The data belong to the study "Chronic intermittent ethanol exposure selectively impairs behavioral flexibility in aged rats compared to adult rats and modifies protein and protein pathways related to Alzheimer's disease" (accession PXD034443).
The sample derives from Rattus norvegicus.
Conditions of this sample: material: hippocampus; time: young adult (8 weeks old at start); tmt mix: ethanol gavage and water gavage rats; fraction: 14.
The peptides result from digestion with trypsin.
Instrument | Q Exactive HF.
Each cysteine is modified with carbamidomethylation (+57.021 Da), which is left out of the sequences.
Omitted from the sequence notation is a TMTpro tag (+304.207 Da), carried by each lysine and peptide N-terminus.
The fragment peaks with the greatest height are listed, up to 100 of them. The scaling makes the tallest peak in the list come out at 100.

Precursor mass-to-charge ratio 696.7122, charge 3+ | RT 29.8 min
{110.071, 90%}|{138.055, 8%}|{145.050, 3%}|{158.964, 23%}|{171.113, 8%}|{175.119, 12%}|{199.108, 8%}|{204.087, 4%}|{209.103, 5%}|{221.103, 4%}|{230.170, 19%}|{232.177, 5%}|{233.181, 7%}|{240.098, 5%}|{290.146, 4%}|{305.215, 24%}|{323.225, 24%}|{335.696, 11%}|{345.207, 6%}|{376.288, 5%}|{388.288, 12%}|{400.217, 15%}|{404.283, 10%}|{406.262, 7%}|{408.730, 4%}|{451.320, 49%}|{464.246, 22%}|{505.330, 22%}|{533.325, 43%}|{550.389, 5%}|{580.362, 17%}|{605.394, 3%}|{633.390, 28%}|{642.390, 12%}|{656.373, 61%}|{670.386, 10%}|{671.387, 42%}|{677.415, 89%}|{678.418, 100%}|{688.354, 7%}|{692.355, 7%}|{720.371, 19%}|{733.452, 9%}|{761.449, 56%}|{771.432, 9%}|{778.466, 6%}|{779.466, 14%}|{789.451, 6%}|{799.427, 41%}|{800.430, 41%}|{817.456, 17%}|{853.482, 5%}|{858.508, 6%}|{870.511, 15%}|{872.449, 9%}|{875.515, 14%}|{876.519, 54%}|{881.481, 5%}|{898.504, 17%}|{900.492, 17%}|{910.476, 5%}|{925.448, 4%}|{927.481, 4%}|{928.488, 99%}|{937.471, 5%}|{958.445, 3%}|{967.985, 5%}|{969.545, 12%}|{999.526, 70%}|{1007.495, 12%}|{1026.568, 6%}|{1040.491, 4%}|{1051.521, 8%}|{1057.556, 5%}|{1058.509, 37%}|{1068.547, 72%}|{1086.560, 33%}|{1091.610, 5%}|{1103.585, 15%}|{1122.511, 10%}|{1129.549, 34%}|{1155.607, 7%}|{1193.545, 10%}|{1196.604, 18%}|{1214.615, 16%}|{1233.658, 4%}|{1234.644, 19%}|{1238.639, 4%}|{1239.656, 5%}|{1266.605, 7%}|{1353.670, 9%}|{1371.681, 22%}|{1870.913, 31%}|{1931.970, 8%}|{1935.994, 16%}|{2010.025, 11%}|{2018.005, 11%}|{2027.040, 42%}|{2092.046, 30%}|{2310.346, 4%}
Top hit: VEHEQASQPTPEK
Estimated probability: 99%
Close rivals: none
Modifications: only the fixed ones | Molecular formula: C78[13C]14H148N20[15N]4O30 | Theoretical neutral mass: 2087.1144 Da | Explained intensity: 28% | Cleavages seen: 10 of 12 | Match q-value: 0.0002 | Organism: Rattus norvegicus | Order not fixed by the main ion series: A6-Q8
Annotated peaks: [(110.071, "imm H"), (305.215, "tag ion"), (335.696, "b_3²⁺"), (376.288, "a_1"), (400.217, "b_4²⁺"), (404.283, "b_1"), (451.320, "y_1"), (464.246, "b_5²⁺"), (505.330, "a_2"), (533.325, "b_2"), (580.362, "y_2"), (642.390, "a_3"), (670.386, "b_3"), (677.415, "y_3"), (771.432, "a_4"), (778.466, "y_4"), (799.427, "b_4"), (800.430, "b_4 13C"), (875.515, "y_5"), (927.481, "b_5")]